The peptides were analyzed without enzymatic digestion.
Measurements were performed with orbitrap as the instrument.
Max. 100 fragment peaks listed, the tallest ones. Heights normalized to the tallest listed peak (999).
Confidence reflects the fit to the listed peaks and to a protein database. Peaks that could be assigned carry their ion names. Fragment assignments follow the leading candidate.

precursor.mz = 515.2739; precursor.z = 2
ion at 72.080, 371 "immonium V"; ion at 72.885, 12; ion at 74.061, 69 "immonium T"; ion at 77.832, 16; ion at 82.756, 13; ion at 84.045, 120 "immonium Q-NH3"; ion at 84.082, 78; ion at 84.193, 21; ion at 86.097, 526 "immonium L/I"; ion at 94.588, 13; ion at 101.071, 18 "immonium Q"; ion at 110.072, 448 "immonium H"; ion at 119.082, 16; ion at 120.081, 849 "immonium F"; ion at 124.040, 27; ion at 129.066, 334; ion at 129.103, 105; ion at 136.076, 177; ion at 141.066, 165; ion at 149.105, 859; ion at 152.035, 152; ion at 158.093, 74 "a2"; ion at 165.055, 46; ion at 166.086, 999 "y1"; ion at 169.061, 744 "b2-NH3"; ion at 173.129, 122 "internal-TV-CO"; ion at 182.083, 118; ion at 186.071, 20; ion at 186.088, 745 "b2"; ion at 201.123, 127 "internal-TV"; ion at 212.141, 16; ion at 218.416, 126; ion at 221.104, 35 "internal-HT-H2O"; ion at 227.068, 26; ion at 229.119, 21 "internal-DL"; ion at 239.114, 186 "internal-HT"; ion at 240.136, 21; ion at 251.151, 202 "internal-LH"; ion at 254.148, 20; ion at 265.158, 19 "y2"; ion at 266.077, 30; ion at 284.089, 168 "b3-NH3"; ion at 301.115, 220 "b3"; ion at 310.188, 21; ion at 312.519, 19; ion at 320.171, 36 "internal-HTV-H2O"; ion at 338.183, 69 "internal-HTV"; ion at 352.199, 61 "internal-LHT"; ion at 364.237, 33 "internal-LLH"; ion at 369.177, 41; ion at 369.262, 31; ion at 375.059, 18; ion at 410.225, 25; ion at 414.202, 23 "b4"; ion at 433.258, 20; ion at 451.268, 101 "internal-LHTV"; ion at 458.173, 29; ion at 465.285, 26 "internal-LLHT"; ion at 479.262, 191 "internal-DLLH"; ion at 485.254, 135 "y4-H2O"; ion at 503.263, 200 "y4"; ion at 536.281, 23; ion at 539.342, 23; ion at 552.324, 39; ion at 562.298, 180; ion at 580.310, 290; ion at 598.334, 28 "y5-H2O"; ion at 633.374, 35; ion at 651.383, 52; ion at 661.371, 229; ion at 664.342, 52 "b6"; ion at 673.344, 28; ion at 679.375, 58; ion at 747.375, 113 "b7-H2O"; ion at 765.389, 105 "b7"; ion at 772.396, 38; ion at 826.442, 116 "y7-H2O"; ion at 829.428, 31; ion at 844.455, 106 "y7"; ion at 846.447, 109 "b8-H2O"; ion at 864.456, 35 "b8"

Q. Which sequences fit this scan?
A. {"GQDLLHTVF": "secure"}

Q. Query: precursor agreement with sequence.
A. That is an error of +4.0 ppm, since the calculated m/z is 515.2718.